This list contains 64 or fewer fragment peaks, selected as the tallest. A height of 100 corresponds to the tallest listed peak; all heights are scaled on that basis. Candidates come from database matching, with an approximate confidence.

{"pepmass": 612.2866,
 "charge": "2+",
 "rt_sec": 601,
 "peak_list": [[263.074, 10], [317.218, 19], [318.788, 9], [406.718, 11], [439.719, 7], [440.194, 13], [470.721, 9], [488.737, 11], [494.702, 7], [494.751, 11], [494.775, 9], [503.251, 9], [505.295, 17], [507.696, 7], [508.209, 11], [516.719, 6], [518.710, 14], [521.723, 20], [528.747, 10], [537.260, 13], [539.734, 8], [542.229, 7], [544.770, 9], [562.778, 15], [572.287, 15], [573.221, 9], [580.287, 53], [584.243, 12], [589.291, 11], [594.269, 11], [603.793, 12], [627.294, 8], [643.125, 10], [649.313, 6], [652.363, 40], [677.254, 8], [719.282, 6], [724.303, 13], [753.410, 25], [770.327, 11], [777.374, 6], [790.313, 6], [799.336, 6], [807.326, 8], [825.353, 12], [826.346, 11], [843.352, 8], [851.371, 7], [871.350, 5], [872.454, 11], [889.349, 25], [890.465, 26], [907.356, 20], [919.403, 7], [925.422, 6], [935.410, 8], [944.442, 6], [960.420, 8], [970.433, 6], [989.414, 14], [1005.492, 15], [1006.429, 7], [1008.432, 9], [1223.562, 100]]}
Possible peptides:
1. AM(ox)DHTFSTVAK (confident, 99%)
PTMs: oxidation on M2
Calculated mass: 1222.5652 Da
Mass error: -5.4 ppm
Share of listed intensity explained: 46%
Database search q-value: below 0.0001
Source protein: Reticulon (RTN1, E1BP30)
Residues: 88-98
Taxon: Bos taurus
Observed mass: 1222.559 Da
Peak annotations:
317.218: y3
505.295: y5
652.363: y6
753.410: y7
890.465: y8
1005.492: y9
503.251: y9^2+
719.282: b6
907.356: b8
1006.429: b9
872.454: y8-H2O
508.209: b5-CH4SO
843.352: b8-CH4SO
889.349: b8-H2O
580.287: p-CH4SO^2+
1223.562: p

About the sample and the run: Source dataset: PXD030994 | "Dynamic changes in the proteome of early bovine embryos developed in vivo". The sample was sourced from Bos taurus. The sample: strain: Holstein (donor dams); material: pooled embryos; setting: developed in vivo; time: 8-12 cell stage. Digestion protease: trypsin. Spectra from timsTOF Pro.